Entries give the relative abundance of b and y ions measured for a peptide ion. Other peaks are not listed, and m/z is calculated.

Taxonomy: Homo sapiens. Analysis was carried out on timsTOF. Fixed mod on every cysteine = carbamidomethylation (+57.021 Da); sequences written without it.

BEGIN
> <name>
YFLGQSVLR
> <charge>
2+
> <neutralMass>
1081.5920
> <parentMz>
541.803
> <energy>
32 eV
Product m/z,Rel. Int.,Ion
474.3035,70,y(4)
602.3621,100,y(5)
659.3835,66,y(6)
772.4676,92,y(7)
919.5359,32,y(8)
END

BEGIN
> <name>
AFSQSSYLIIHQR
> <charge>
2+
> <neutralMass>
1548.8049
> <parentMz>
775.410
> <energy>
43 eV
Product m/z,Rel. Int.,Ion
440.2365,97,y(3)
666.4045,77,y(5)
779.4886,100,y(6)
942.5519,24,y(7)
1029.5840,44,y(8)
END

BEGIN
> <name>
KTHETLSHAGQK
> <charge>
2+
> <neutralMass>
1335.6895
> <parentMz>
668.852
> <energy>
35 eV
Product m/z,Rel. Int.,Ion
230.1499,71,b(2)
332.1928,26,y(3)
367.2088,48,b(3)
496.2514,34,b(4)
540.2889,70,y(5)
597.2991,72,b(5)
627.3209,21,y(6)
740.4050,100,y(7)
797.4152,40,b(7)
841.4526,65,y(8)
934.4741,49,b(8)
970.4952,62,y(9)
1062.5327,58,b(10)
1107.5542,83,y(10)
1190.5913,49,b(11)
1208.6018,11,y(11)
END

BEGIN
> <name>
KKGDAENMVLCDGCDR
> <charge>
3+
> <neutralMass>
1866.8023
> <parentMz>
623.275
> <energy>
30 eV
Product m/z,Rel. Int.,Ion
290.1459,100,y(2)
391.6314,64,y(6)++
429.2456,11,b(4)
437.7080,44,b(8)++
487.2422,43,b(9)++
500.2827,39,b(5)
507.1980,38,y(4)
622.2250,38,y(5)
681.3130,24,b(12)++
743.3682,20,b(7)
782.2556,34,y(6)
874.4088,27,b(8)
895.3397,31,y(7)
973.4772,32,b(9)
994.4081,15,y(8)
1086.5612,9,b(10)
END

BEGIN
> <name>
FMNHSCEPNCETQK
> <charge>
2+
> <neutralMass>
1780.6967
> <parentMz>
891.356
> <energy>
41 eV
Product m/z,Rel. Int.,Ion
376.2191,100,y(3)
393.1591,76,b(3)
530.2180,41,b(4)
617.2501,55,b(5)
665.2923,65,y(5)
777.2807,68,b(6)
876.3880,38,y(7)
1165.4612,47,y(9)
END

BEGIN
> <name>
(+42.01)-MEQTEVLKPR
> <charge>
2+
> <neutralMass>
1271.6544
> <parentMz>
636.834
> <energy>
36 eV
Product m/z,Rel. Int.,Ion
272.1717,91,y(2)
400.2667,90,y(3)
513.3508,36,y(4)
612.4191,48,y(5)
741.4617,100,y(6)
842.5094,37,y(7)
970.5680,43,y(8)
1099.6106,63,y(9)
END

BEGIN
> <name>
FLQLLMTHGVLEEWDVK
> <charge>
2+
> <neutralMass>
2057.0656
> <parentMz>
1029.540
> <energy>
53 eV
Product m/z,Rel. Int.,Ion
261.1598,73,b(2)
361.2082,42,y(3)
389.2183,100,b(3)
502.3024,47,b(4)
615.3865,39,b(5)
676.3301,67,y(5)
805.3727,66,y(6)
847.4746,26,b(7)
918.4567,52,y(7)
1041.5551,41,b(9)
1074.5466,20,y(9)
1140.6234,9,b(10)
1253.7075,62,b(11)
1382.7501,29,b(12)
1443.6937,41,y(12)
END

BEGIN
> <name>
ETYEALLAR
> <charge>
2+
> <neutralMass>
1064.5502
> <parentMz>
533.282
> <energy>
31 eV
Product m/z,Rel. Int.,Ion
359.2401,100,y(3)
472.3242,70,y(4)
543.3613,22,y(5)
672.4039,75,y(6)
835.4672,43,y(7)
891.4458,75,b(8)
936.5149,75,y(8)
END